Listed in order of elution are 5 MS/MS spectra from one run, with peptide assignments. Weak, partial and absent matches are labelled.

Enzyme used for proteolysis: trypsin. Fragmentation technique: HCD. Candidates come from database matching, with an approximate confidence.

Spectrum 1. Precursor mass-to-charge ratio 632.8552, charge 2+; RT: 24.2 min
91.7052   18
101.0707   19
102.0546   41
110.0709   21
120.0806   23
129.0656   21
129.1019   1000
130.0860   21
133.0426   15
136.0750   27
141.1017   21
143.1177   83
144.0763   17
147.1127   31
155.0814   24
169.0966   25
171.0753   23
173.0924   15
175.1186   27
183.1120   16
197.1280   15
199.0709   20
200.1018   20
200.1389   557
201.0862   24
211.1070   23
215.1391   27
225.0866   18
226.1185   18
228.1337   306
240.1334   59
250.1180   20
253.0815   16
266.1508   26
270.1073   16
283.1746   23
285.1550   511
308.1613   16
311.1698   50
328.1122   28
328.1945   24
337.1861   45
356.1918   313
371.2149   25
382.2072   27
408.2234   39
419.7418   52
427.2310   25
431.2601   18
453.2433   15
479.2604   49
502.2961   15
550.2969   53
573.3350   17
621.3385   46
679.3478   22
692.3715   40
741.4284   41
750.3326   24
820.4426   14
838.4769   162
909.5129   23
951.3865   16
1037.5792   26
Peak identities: 147.11: y1 +K, 431.26: y5, 502.30: y6 +A, 573.34: y7 +A, 741.43: y9 +PA, 371.21: y9^2+, 838.48: y10 +P, 419.74: y10^2+, 909.51: y11 +A, 1037.58: y13 +GA, 228.13: b2 +(cam)-VA, 285.16: b3 +G, 356.19: b4 +A, 427.23: b5 +A, 621.34: b7 +PP, 692.37: b8 +A, 130.09: y1-NH3, 129.10: a1, 200.14: a2, 328.19: a4, 101.07: AG-CO internal, 129.07: AG internal, 141.10: AP-CO internal, 169.10: AP internal, 200.10: AGA internal, 240.13: AAP internal, 266.15: APP internal, 311.17: PAAA internal, 337.19: AAPP internal, 382.21: PAAAA internal, 408.22: PPAAA internal, 453.24: PAAAAA internal, 479.26: PPAAAA internal
Sequence: (cam)-VAGAAPPAAAAAAAK (75%)

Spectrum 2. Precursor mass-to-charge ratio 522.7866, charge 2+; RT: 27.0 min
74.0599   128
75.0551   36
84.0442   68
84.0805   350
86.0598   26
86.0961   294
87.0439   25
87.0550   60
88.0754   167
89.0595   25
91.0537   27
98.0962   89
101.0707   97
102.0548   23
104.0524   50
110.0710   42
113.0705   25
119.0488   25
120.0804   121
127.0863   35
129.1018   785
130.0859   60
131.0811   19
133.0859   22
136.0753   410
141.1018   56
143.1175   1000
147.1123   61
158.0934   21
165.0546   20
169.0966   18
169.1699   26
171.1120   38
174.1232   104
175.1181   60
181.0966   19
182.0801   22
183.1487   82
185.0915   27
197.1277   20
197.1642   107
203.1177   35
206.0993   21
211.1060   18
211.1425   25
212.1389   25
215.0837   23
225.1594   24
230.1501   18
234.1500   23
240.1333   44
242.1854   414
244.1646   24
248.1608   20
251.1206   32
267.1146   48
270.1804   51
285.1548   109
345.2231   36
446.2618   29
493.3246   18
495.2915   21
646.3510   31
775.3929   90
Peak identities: 175.12: y1 +R, 345.22: y3 +GL, 646.35: y6 +ATE, 775.39: y7 +E, 171.11: b1 +(cam)-L, 270.18: b2 +V, 158.09: y1-NH3, 143.12: a1, 242.19: a2, 74.06: immonium T, 84.04: immonium E-H2O, 86.10: immonium L/I, 102.05: immonium E
Sequence: (cam)-LVEATEGLR (30%)

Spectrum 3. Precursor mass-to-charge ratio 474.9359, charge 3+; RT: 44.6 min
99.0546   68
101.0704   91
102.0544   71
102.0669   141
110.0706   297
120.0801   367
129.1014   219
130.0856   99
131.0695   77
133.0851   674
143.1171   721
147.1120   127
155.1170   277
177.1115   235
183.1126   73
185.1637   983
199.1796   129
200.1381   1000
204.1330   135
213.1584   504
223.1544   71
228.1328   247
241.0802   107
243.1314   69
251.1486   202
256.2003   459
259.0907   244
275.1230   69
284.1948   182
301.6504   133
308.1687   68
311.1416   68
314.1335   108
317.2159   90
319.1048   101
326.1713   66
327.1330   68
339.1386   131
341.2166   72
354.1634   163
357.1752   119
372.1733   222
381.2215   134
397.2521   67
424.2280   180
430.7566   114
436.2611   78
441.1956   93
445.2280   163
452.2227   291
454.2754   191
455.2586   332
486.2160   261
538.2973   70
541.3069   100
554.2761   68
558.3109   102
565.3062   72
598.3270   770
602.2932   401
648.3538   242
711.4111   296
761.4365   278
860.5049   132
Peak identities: 147.11: y1 +K, 397.25: y3 +HL, 541.31: y5 +GS, 598.33: y6 +G, 711.41: y7 +I, 228.13: b2 +(cam)-GL, 357.18: b3 +E, 486.22: b4 +E, 129.10: y1-H2O, 130.09: y1-NH3, 200.14: a2, 284.19: LIG internal, 339.14: GGSH internal, 341.22: LIGG internal, 354.16: LEE-H2O internal, 372.17: LEE internal, 102.05: immonium E, 110.07: immonium H
Sequence: (cam)-GLEELLIGGSHLK (70%)

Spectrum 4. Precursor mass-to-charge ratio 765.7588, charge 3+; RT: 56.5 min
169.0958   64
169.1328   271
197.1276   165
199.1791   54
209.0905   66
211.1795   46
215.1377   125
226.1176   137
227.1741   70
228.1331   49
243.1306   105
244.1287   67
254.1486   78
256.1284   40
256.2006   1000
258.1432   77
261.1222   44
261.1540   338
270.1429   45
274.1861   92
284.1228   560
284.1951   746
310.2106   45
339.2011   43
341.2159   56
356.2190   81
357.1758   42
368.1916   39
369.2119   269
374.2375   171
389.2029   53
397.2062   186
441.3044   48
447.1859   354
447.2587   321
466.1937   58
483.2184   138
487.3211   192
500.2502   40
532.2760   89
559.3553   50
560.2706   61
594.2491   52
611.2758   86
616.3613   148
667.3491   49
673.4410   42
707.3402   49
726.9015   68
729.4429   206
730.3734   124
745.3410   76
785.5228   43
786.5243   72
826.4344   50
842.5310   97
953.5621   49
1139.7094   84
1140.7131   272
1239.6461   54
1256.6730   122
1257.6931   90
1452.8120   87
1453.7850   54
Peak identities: 261.15: y2 +NK, 374.24: y3 +L, 487.32: y4 +L, 616.36: y5 +E, 729.44: y6 +L, 842.53: y7 +L, 1256.67: y11, 1452.81: y13 +PV, 726.90: y13^2+, 284.20: b2 +(cam)-LL, 447.26: b3 +Y, 730.37: b6 +PAD, 244.13: y2-NH3, 356.22: y6-H2O^2+, 953.56: y8-NH3, 1239.65: y11-NH3, 256.20: a2, 169.10: PA internal, 169.13: PV-CO internal, 197.13: PV internal, 199.18: LL-CO internal, 215.14: LE-CO internal, 227.17: LL internal, 228.13: LN internal, 243.13: LE internal, 254.15: PVG internal, 261.12: YP internal, 284.12: PAD internal, 310.21: IPV internal, 341.22: LLN internal, 357.18: DQL internal, 368.19: PVGN internal, 397.21: PADI internal, 447.19: YPAD internal, 483.22: PVGND internal, 611.28: PVGNDQ internal
Sequence: (cam)-LLYPADIPVGNDQLLELLNK (70%)

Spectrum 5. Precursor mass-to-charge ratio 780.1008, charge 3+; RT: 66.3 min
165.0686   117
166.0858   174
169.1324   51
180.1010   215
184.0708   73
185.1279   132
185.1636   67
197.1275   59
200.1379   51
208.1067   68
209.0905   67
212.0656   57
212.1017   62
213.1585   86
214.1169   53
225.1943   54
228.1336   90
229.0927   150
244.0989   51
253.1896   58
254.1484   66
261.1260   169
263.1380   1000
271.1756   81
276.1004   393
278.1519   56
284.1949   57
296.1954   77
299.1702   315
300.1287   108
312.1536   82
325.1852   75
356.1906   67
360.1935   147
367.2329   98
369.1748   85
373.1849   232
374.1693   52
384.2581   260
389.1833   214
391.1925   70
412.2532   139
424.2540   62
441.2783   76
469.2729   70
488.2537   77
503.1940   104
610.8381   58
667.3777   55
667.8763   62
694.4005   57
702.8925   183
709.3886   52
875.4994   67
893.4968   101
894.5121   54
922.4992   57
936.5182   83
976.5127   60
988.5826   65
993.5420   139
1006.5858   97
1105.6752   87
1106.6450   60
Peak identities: 166.09: y1 +F, 263.14: y2 +P, 391.19: y3 +Q, 185.13: b2 +AL, 299.17: b4 +GG, 412.25: b5 +I, 469.27: b6 +G, 893.50: b10, 1006.59: b11 +L, 373.18: y3-H2O, 374.17: y3-NH3, 875.50: b10-H2O, 988.58: b11-H2O, 271.18: a4, 384.26: a5, 441.28: a6, 228.13: LGG internal, 254.15: GPV internal, 284.19: ALV internal, 300.13: NNA internal, 312.15: PVD internal, 325.19: GIGP internal, 360.19: VIM(ox) internal, 367.23: IGPV internal, 369.17: GPVD internal, 389.18: IM(ox)Q internal, 488.25: VIM(ox)Q internal
Sequence: ALGGIGPVDLLVNNAALVIM(ox)QPF (90%)
Theoretical neutral mass: 2337.2766 Da
Intensity explained: 55%
Bond coverage: 9 of 22